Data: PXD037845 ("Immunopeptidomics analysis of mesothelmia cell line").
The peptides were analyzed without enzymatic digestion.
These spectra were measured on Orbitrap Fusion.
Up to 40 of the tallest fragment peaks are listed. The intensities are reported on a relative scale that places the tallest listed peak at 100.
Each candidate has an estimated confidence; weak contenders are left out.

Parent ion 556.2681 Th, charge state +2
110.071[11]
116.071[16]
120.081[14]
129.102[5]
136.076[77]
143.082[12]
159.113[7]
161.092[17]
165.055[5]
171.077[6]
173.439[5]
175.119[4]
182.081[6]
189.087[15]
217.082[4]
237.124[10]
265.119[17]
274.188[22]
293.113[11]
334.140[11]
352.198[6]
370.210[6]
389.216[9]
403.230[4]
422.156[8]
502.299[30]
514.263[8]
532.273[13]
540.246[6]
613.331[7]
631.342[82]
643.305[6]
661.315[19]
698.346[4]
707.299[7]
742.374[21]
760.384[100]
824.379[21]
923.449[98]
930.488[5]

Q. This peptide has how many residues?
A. It has 9 residues.

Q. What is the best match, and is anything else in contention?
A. STYEELDRV [secure, 99%]

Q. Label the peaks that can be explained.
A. 274.188 y2; 389.216 y3; 502.299 y4; 631.342 y5; 760.384 y6; 923.449 y7; 189.087 b2; 613.331 y5-H2O; 742.374 y6-H2O; 171.077 b2-H2O; 334.140 b3-H2O; 161.092 a2; 237.124 int. TY-CO; 265.119 int. TY; 293.113 int. YE; 422.156 int. YEE; 514.263 int. ELDR; 136.076 Y immonium

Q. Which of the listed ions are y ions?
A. y2, y3, y4, y5, y6 and y7.

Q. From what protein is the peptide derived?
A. Tigger transposable element-derived protein 2 (TIGD2, Q4W5G0), residues 74 to 82.

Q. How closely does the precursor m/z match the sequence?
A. Computed m/z 556.2669, giving +2.1 ppm error.